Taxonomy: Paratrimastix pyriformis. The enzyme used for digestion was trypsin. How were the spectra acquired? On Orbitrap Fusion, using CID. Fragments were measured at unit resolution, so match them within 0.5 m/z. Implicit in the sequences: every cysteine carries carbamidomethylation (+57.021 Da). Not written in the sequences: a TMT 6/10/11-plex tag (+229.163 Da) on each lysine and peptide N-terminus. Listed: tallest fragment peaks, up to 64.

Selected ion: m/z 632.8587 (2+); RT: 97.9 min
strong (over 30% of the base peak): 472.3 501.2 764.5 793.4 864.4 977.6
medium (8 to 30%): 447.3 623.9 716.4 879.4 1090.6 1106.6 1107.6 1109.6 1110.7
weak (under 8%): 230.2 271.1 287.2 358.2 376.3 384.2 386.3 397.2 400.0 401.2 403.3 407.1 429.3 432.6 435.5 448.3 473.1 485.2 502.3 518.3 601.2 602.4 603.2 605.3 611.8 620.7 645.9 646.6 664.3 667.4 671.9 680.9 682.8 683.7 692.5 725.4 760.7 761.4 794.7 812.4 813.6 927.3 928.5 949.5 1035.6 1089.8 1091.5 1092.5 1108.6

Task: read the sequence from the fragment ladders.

With m/z 632.8587 and charge 2+, the precursor has a neutral mass of 1263.703 Da.

y-ion series, C-terminus onward, starting at 19.018 (water plus a proton):
y(n) 472.3: +453.3 = a gap, left open
y(n) 764.5: +292.2 = a gap that fits E + Y (order open)
y(n) 879.4: +114.9 = D
MH+ exceeds the last y ion by 385.3, corresponding to a gap that fits R, or G + V, after taking off the terminal +229.16 (order open)

Beginning at a proton (1.007), read the b ions from the N-terminus:
b1 287.2: +286.2 = G with the terminal +229.16
b2 386.3: +99.1 = V
b3 501.2: +114.9 = D
b4 664.3: +163.1 = Y
b5 793.4: +129.1 = E
b6 864.4: +71.0 = A
b7 977.6: +113.2 = L/I
b8 1090.6: +113.0 = L/I
Step from the last b ion to MH+ less water: 156.1 = R

The matching peptide is GVDYEAILR; 1263.703 Da is its calculated mass. The ladders do not distinguish L from I.

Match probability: 0.99
Peaks accounted for:
764.5: y6
501.2: b3
864.4: b6
472.3: y4
793.4: b5
977.6: b7
1090.6: b8
879.4: y7
623.9: p-H2O^2+
271.1: y2-NH3
386.3: b2
287.2: b1
664.3: b4
502.3: b3 isotope
358.2: a2
473.1: y4 isotope
1091.5: b8 isotope
949.5: a7